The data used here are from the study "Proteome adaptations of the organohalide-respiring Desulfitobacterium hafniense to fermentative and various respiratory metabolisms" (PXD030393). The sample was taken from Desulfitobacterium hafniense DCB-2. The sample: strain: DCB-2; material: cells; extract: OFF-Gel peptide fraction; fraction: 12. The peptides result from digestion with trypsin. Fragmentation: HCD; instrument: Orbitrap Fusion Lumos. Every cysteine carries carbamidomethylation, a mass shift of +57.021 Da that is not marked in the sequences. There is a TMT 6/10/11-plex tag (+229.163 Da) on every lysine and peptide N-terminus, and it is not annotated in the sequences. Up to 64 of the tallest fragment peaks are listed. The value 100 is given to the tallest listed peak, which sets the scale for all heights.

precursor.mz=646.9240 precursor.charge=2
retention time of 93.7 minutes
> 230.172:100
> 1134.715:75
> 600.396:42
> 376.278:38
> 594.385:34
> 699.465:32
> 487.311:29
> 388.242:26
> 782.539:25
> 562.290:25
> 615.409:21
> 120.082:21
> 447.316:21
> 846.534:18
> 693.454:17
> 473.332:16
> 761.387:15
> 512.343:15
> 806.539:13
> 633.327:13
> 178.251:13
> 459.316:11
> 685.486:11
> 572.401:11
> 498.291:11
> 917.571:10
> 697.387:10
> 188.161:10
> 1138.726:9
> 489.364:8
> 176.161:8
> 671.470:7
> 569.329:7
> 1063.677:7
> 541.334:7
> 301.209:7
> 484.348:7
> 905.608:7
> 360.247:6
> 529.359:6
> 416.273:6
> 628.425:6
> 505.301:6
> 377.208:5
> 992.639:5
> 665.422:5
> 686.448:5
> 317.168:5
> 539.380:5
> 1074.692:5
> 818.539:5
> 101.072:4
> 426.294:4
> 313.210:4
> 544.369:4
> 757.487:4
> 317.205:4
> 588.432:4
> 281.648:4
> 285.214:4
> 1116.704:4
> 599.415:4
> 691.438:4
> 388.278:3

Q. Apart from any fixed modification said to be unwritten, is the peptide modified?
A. No.

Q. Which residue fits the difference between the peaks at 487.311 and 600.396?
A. The separation is 113.085, consistent with leucine or isoleucine (L/I) at residue mass 113.084.

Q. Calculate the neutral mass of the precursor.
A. Mass (neutral) 1291.833 Da, computed as (m/z − 1.00728) × 2.

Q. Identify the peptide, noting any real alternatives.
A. ASVLVFAK (high, 99%)

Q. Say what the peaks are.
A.
Imm-F: 120.082
cleaved tag: 230.172
b_1: 301.209
a_2: 360.247
y_1: 376.278
b_2: 388.242
y_2: 447.316
a_3: 459.316
b_3: 487.311
a_4: 572.401
y_3: 594.385
b_4: 600.396
a_5: 671.470
y_4: 693.454
b_5: 699.465
y_5: 806.539
a_6: 818.539
b_6: 846.534
y_6: 905.608
b_7: 917.571
y_7: 992.639

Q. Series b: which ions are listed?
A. b1, b2, b3, b4, b5, b6 and b7.

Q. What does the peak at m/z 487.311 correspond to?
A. The signal at m/z 487.311 corresponds to b_3, namely the first 3 residues (ASV), charge 1+.

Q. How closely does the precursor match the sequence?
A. The error is +5.0 ppm, given a calculated m/z of 646.9208.